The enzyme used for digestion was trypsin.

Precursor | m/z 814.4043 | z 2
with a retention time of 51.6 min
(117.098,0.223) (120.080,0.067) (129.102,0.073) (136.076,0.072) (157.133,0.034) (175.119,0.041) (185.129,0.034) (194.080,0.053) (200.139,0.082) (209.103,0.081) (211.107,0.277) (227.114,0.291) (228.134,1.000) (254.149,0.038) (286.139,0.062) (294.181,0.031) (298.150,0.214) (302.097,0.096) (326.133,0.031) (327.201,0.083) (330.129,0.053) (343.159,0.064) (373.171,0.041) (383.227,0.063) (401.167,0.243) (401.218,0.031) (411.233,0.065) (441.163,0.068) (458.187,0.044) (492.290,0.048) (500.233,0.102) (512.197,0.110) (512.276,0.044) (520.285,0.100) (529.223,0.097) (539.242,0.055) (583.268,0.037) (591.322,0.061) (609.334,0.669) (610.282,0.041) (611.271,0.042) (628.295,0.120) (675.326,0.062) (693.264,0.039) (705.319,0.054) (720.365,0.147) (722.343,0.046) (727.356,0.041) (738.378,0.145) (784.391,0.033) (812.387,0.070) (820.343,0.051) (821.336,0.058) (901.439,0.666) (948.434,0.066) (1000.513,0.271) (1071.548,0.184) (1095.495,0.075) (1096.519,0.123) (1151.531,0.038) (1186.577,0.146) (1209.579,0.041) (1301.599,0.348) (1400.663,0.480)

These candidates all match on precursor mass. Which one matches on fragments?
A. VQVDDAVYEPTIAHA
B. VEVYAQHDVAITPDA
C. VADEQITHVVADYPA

VQVDDAVYEPTIAHA, choice A.

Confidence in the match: very high
Explained peaks:
136.08,imm. Y
157.13,internal IA-CO
185.13,internal IA
200.14,a2
209.10,y2-H2O
211.11,b2-NH3
227.11,y2
228.13,b2
286.14,internal DAV
298.15,y3
302.10,internal DDA
327.20,b3
330.13,internal VDD
343.16,internal QVD
383.23,internal PTIA
401.17,internal VDDA
411.23,y4
458.19,internal QVDD
512.28,y5
520.29,internal PTIAH
539.24,b5-H2O
591.32,y6-H2O
609.33,y6
610.28,b6-H2O
611.27,b6-NH3
628.30,b6
720.37,y7-H2O
727.36,b7
738.38,y7
901.44,y8
1000.51,y9
1071.55,y10
1186.58,y11
1301.60,y12
1400.66,y13